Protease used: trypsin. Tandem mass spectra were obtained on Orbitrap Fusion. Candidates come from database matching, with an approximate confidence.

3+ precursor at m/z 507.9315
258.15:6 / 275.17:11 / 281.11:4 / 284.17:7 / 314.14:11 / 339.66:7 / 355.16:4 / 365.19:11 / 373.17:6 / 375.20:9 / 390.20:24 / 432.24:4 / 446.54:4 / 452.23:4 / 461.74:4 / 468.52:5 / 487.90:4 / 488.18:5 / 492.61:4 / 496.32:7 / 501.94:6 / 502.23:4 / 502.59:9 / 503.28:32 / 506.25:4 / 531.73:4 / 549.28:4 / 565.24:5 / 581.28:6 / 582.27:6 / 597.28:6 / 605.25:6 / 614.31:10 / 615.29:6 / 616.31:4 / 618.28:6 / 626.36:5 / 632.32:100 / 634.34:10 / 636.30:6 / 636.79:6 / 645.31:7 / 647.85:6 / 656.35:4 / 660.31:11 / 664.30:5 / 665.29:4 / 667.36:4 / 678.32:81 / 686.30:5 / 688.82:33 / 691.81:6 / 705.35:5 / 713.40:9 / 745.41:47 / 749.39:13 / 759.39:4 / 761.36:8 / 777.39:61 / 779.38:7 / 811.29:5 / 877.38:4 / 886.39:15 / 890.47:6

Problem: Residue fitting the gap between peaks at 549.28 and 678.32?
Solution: gap=129.04; residue=glutamate (E); residue mass=129.04

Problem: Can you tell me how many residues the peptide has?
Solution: 13 residues.

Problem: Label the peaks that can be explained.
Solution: 275.17 -> y2 +QK, 390.20 -> y3 +D, 503.28 -> y4 +L, 632.32 -> y5 +E, 745.41 -> y6 +L, 365.19 -> b3 +INH, 549.28 -> b5 +PS, 678.32 -> b6 +E, 339.66 -> b6++, 777.39 -> b7 +V, 890.47 -> b8 +L, 373.17 -> y3-NH3, 614.31 -> y5-H2O, 615.29 -> y5-NH3, 660.31 -> b6-H2O, 749.39 -> a7, 314.14 -> int PSE

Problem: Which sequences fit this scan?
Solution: INHPSEVLELDQK, very high, 99%

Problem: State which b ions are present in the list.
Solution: b3, b5, b6, b7 and b8.

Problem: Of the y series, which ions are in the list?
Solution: y2, y3, y4, y5 and y6.